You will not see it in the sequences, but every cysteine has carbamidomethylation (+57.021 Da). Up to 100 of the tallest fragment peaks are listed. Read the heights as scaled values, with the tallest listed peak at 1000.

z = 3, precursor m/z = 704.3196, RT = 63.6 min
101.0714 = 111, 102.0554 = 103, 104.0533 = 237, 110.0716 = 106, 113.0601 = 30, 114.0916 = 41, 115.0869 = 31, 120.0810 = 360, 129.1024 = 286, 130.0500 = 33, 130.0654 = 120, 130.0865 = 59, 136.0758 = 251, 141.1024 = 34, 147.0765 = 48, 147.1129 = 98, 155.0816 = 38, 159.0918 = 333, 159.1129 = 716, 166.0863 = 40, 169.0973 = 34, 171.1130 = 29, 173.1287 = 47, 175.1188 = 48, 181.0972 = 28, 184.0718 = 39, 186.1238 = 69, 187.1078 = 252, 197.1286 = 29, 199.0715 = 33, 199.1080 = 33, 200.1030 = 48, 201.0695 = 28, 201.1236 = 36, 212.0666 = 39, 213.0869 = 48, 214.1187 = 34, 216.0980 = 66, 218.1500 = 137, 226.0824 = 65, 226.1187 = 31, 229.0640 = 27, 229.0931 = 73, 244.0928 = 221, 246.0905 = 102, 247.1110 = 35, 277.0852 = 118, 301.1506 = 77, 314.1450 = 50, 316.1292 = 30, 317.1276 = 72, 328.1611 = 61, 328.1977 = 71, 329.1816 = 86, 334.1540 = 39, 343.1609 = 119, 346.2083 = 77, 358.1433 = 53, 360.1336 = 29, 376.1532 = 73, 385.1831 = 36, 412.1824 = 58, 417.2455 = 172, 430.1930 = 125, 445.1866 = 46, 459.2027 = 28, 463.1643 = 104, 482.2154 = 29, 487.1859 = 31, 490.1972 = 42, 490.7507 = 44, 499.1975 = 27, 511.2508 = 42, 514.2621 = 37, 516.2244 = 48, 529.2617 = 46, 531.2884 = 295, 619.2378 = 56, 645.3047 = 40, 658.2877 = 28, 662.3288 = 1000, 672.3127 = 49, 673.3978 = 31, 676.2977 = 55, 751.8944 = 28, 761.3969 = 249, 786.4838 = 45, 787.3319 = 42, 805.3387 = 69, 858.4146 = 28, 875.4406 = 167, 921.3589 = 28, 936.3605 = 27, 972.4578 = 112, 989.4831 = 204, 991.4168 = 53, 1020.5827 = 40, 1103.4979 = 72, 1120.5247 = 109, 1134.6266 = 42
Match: SVNEVM[+15.9949]EWMNNVMNAQAK
ID confidence: secure
Modified residues: oxidation on M6; Molecular formula: C87H139N25O30S3; Theoretical neutral mass: 2109.9282 Da; Error: +4.2 ppm; Intensity explained: 77%; Cleavages seen: 16 of 17; Taxon: Homo sapiens; Order taken from the database: S1-V2
Assigned peaks:
101.0714 → immonium Q
102.0554 → immonium E
104.0533 → immonium M
129.1024 → y1-H2O
130.0865 → y1-NH3
147.1129 → y1
159.0918 → immonium W
159.1129 → a2
169.0973 → b2-H2O
186.1238 → internal VN-CO
187.1078 → b2
200.1030 → internal AQ
201.1236 → y2-NH3
214.1187 → internal VN
216.0980 → internal NE-CO
218.1500 → y2
226.0824 → internal NE-H2O
229.0931 → internal NN
244.0928 → internal NE
246.0905 → internal MN
247.1110 → internal VM[+15.9949]
277.0852 → internal M[+15.9949]E
301.1506 → b3
314.1450 → internal NAQ
316.1292 → internal EW
317.1276 → internal MNA
328.1611 → internal NNV
328.1977 → y3-H2O
329.1816 → y3-NH3
343.1609 → internal VNE
346.2083 → y3
358.1433 → internal EVM[+15.9949]-H2O
360.1336 → internal MNN
376.1532 → internal EVM[+15.9949]
385.1831 → internal NAQA
412.1824 → b4-H2O
417.2455 → y4
430.1930 → b4
445.1866 → internal MNAQ
459.2027 → internal MNNV
463.1643 → internal M[+15.9949]EW
490.1972 → internal NEVM[+15.9949]
511.2508 → b5-H2O
514.2621 → y5-NH3
529.2617 → b5
531.2884 → y5
645.3047 → y6-NH3
658.2877 → b6-H2O
662.3288 → y6
676.2977 → b6
761.3969 → y7
787.3319 → b7-H2O
805.3387 → b7
858.4146 → y8-NH3
875.4406 → y8
972.4578 → y9-NH3
989.4831 → y9
991.4168 → b8
1103.4979 → y10-NH3
1120.5247 → y10

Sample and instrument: Species sampled: Homo sapiens. Sample details: strain: HEK293; material: cells; fraction: 05. The digestion used trypsin. Fragmentation = HCD.